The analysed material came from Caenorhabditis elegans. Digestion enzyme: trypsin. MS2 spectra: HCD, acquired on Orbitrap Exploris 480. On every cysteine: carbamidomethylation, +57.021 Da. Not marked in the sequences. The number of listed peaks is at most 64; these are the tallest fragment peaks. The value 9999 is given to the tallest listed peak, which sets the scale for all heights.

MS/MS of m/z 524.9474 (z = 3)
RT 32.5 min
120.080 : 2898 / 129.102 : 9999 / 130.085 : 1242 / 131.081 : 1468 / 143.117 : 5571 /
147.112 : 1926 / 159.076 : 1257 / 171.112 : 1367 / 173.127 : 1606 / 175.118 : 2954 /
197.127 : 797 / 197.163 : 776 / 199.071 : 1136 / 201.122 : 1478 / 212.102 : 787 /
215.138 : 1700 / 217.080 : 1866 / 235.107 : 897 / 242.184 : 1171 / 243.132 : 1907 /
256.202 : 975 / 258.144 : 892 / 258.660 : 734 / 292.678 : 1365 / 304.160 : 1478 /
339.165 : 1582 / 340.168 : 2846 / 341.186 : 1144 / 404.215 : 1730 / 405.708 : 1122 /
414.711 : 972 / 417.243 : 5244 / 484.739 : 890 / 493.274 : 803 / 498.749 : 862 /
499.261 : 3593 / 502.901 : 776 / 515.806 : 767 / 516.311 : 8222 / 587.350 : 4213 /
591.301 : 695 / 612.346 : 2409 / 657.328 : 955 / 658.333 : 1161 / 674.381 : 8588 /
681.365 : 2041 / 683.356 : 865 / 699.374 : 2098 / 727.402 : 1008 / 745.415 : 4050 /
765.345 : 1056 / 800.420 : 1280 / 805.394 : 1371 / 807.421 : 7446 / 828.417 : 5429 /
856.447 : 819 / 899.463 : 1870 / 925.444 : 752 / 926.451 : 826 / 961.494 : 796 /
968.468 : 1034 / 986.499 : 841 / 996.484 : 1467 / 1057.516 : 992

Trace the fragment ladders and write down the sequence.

Charge 3+ and m/z 524.9474 put the neutral mass of the precursor at 1571.820 Da.

y series, reading in from the C-terminus, initial value water plus a proton (19.018):
y1 175.118: +156.100 = R
y2 304.160: +129.042 = E
y3 417.243: +113.083 = L/I
y4 516.311: +99.068 = V
y5 587.350: +71.039 = A
y6 674.381: +87.031 = S
y7 745.415: +71.034 = A
y9 961.494: +216.079 = possibly D + T, or E + S
Last y ion to whole peptide (MH+): 611.33 = a stretch that the mass alone does not identify

b ladder, read from the N-terminal end, beginning with a proton (1.007):
b(n) 499.261: +498.254 = a stretch that the mass alone does not identify
b(n) 612.346: +113.085 = L/I
b(n) 699.374: +87.028 = S
b(n) 828.417: +129.043 = E
b(n) 899.463: +71.046 = A
b(n) 986.499: +87.036 = S

These steps get as far as [498.254]LSEASAVLER, leaving the gaps open. L stands for leucine or isoleucine, which have the same mass.

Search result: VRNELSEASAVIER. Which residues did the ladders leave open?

498.254 Da is VRNE, whose residues add up to 498.255.
Whole peptide: calculated 1571.827 Da, measured 1571.820.

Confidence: very strong
Explained peaks: 120.080 = b2-NH3(2+) | 131.081 = internal-AS-CO | 143.117 = internal-AV-CO | 159.076 = internal-AS | 171.112 = internal-AV | 173.127 = internal-LS-CO | 175.118 = y1 | 199.071 = internal-SE-H2O | 201.122 = internal-LS | 215.138 = internal-EL-CO | 217.080 = internal-SE | 243.132 = internal-EL | 258.144 = internal-SAV | 258.660 = y4(2+) | 304.160 = y2 | 341.186 = b6-H2O(2+) | 405.708 = b7-H2O(2+) | 414.711 = b7(2+) | 417.243 = y3 | 484.739 = b9-H2O(2+) | 499.261 = b4 | 516.311 = y4 | 587.350 = y5 | 612.346 = b5 | 674.381 = y6 | 681.365 = b6-H2O | 699.374 = b6 | 727.402 = y7-H2O | 745.415 = y7 | 800.420 = a7 | 828.417 = b7 | 856.447 = y8-H2O | 899.463 = b8 | 961.494 = y9 | 968.468 = b9-H2O | 986.499 = b9 | 1057.516 = b10